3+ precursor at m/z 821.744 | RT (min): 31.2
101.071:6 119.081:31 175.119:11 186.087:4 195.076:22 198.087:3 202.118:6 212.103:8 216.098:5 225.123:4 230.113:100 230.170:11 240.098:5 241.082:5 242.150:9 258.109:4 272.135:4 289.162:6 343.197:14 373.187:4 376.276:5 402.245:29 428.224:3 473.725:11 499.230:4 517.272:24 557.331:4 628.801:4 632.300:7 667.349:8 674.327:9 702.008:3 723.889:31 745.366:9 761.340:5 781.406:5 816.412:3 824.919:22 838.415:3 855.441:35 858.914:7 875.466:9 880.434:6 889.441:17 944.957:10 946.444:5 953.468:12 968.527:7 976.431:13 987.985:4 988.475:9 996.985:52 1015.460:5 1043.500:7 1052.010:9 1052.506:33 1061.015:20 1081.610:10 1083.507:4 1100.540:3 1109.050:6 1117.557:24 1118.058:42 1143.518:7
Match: TQIQSQESDLK(tmt)SQEDDLNR 0.99
Elemental formula: C97[13C]4H168N29[15N]O41
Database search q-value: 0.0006
Taxon: Homo sapiens
Measured neutral mass: 2462.210 Da
Ion assignments:
101.07 → Imm-Q
175.12 → y1
198.09 → int(QS-H2O)
202.12 → a2
212.10 → b2-H2O
216.10 → int(QS)
230.11 → b2
230.17 → tag ion
240.10 → int(QE-H2O)
242.15 → int(QI)
258.11 → int(QE)
272.14 → y2-NH3
289.16 → y2
343.20 → b3
402.25 → y3
517.27 → y4
632.30 → y5
667.35 → y9^2+
723.89 → y10^2+
761.34 → y6
781.41 → y11^2+
816.41 → y12-NH3^2+
824.92 → y12^2+
880.43 → y13-H2O^2+
889.44 → y13^2+
944.96 → y14-NH3^2+
953.47 → y14^2+
976.43 → y8
987.99 → y15-H2O^2+
988.48 → y15-NH3^2+
996.99 → y15^2+
1052.01 → y16-H2O^2+
1052.51 → y16-NH3^2+
1061.02 → y16^2+
1109.05 → y17-NH3^2+
1117.56 → y17^2+
1118.06 → y17^2+ iso1

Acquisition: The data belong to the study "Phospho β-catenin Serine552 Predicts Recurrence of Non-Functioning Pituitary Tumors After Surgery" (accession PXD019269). The specimen is from Homo sapiens. Conditions of this sample: material: pituitary tumour tissue; clinical group: non-functioning pituitary tumour; extract: TiO2 phosphopeptide enrichment; tmt channels: non-invasive/non-recurrent (126), invasive (127, 129), recurrent (130); fraction: bRPLC fraction 12. Enzyme used for proteolysis: trypsin. Acquired on LTQ Orbitrap with HCD.